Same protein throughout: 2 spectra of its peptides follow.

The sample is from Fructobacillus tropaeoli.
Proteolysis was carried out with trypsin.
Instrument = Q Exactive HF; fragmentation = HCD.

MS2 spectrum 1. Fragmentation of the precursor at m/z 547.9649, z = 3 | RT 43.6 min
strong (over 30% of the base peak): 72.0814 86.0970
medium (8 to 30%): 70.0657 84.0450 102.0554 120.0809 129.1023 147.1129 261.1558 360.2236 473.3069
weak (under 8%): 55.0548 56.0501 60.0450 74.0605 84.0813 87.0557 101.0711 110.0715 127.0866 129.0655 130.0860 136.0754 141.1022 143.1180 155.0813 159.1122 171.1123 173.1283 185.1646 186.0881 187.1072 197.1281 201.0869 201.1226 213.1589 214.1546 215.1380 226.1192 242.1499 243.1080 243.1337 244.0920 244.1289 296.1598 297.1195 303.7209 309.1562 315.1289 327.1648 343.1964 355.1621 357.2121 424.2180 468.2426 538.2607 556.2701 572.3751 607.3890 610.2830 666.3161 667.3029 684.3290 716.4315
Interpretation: QIAENAGLEGSVIVNK [confident]
What each peak is:
y1	147.1129
y1^2+	74.0605
y2	261.1558
y3	360.2236
y4	473.3069
y5	572.3751
y7	716.4315
b2	242.1499
b5	556.2701
b7	684.3290
y1-H2O	129.1023
y1-NH3	130.0860
y2-NH3	244.1289
y3-NH3	343.1964
b3-NH3	296.1598
b4-H2O	424.2180
b5-H2O	538.2607
b6-NH3	610.2830
b7-H2O	666.3161
b7-NH3	667.3029
a1	101.0711
a2	214.1546
internal AG	129.0655
internal GL-CO	143.1180
internal SV-CO	159.1122
internal GL	171.1123
internal VI-CO	185.1646
internal NA	186.0881
internal SV	187.1072
internal AE	201.0869
internal VI	213.1589
internal LE-CO	215.1380
internal NAG	243.1080
internal LE	243.1337
internal EN	244.0920
internal AEN-H2O	297.1195
internal AEN	315.1289
internal GSVI	357.2121
S immonium	60.0450
V immonium	72.0814
E-H2O immonium	84.0450
K-NH3 immonium	84.0813
L/I immonium	86.0970
N immonium	87.0557
E immonium	102.0554

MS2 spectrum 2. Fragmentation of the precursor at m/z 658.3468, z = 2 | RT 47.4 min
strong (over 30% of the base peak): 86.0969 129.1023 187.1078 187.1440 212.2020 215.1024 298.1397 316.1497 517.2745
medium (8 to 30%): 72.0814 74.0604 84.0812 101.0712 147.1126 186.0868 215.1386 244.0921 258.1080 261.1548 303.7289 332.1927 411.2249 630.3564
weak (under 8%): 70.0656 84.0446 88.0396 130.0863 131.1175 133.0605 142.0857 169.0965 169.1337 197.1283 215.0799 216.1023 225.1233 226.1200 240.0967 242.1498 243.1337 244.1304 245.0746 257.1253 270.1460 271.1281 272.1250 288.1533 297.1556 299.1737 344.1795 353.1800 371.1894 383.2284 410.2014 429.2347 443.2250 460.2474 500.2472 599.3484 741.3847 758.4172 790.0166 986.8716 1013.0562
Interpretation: DVTIEQLGQANK [confident]
What each peak is:
y1	147.1126
y2	261.1548
y3	332.1927
y4	460.2474
y5	517.2745
y6	630.3564
y7	758.4172
b2	215.1024
b3	316.1497
b4	429.2347
y1-H2O	129.1023
y1-NH3	130.0863
y2-NH3	244.1304
y4-NH3	443.2250
y5-NH3	500.2472
y7-NH3	741.3847
b3-H2O	298.1397
b4-H2O	411.2249
a1	88.0396
a2	187.1078
a3	288.1533
internal GQ	186.0868
internal TI-CO	187.1440
internal TI-H2O	197.1283
internal TI	215.1386
internal IE-H2O	225.1233
internal EQ-H2O	240.0967
internal QL	242.1498
internal IE	243.1337
internal GQA	257.1253
internal EQ	258.1080
internal QLG	299.1737
internal TIE	344.1795
internal IEQ-H2O	353.1800
internal IEQ	371.1894
V immonium	72.0814
T immonium	74.0604
E-H2O immonium	84.0446
K-NH3 immonium	84.0812
L/I immonium	86.0969
Q immonium	101.0712

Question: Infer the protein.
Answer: Chaperonin GroEL (groEL, A0A3F3GZF0).

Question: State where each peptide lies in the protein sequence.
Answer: DVTIEQLGQANK (309-320), QIAENAGLEGSVIVNK (450-465).

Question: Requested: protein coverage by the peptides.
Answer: Coverage = 28/540 residues = 5%.